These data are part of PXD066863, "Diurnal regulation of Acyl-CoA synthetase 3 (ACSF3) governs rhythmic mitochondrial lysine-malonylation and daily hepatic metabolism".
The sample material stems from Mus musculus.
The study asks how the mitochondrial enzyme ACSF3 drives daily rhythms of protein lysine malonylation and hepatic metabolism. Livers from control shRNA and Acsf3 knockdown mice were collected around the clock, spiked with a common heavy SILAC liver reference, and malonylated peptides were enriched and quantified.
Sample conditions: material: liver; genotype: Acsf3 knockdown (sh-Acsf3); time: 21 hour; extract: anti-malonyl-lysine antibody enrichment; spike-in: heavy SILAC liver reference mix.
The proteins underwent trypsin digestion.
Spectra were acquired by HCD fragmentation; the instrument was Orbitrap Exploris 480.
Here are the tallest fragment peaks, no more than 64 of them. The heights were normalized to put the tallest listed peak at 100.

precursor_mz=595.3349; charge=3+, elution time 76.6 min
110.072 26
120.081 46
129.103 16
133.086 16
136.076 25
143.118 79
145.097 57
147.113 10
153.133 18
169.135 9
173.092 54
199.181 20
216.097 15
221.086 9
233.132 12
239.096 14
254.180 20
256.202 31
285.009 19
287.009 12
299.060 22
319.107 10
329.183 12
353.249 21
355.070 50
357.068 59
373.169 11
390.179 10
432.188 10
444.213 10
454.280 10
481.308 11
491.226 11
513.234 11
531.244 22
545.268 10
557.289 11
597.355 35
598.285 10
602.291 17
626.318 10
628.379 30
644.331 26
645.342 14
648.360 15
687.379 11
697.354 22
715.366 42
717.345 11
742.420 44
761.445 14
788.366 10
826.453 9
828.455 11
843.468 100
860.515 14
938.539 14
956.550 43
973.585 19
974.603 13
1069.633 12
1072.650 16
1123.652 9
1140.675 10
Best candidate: TAVDSGIALLTNFQVTK[+6.0201] (99%)
Modified residues: a heavy SILAC label on K17
Molecular formula: C73[13C]6H132N20O26
Calculated monoisotopic mass: 1782.9823 Da
Matched intensity: 50%
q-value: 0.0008
Taxon: Mus musculus
Precursor neutral mass: 1782.983 Da
Order not shown by the fragments: T1-A2, V3-G6
Fragment matches:
mz,ion
843.47,y7
145.10,a2
173.09,b2
120.08,imm. F
742.42,y6
956.55,y8
715.37,b8
628.38,y5
644.33,b7
531.24,b6
697.35,b8-18
353.25,y3
254.18,y2
153.13,y1
216.10,int. TN
938.54,y8-18
329.18,int. LTN
1069.63,y9
828.46,b9
373.17,int. AVDS
491.23,int. TNFQ
513.23,b6-18
481.31,y4
390.18,int. NFQ
1140.68,y10
626.32,b7-18
826.45,y7-17
1123.65,y10-17